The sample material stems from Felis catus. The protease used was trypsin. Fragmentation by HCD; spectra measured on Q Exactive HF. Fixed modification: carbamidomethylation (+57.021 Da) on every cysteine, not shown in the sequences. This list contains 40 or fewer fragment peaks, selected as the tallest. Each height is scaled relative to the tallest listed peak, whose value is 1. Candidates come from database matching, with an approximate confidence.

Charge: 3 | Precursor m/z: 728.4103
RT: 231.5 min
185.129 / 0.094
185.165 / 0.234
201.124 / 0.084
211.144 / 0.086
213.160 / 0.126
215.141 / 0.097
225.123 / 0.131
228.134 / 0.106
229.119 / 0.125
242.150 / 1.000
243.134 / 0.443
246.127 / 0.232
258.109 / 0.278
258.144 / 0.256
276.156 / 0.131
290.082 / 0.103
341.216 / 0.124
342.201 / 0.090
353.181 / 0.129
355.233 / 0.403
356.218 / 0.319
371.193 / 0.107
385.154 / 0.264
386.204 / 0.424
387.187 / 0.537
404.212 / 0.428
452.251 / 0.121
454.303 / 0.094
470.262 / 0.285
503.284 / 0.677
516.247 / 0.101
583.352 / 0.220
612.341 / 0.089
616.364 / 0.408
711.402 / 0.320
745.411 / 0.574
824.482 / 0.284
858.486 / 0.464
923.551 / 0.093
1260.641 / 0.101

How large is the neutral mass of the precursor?
Mass (neutral) 2182.209 Da, computed as (m/z − 1.00728) × 3.

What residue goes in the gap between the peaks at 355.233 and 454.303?
The interval measures 99.070 and matches valine (V), residue mass 99.068.

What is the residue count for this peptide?
19 residues in total.

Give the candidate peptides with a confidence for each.
LQLVEAGLVECLLEIVQEK (confidence 99%)

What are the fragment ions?
LV-CO internal (185.165), VE-CO internal (201.124), LV internal (213.160), b2-NH3 (225.123), VQ internal (228.134), VE internal (229.119), b2 (242.150), LE internal (243.134), QE internal (258.109), y2-H2O (258.144), y2 (276.156), EC internal (290.082), QLV internal (341.216), LVE internal (342.201), b3 (355.233), LLE internal (356.218), EAGL internal (371.193), y3-H2O (386.204), y3-NH3 (387.187), y3 (404.212), b4 (454.303), QLVE internal (470.262), y4 (503.284), ECLL internal (516.247), b5 (583.352), y5 (616.364), b7 (711.402), y6 (745.411), b8 (824.482), y7 (858.486), b9 (923.551), y10 (1260.641)

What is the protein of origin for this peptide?
Rap1 GTPase-GDP dissociation stimulator 1 (RAP1GDS1, A0ABI7Y9G1), residues 259 to 277.

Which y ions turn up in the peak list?
y2, y3, y4, y5, y6, y7 and y10.

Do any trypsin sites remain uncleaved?
Missed cleavages: none.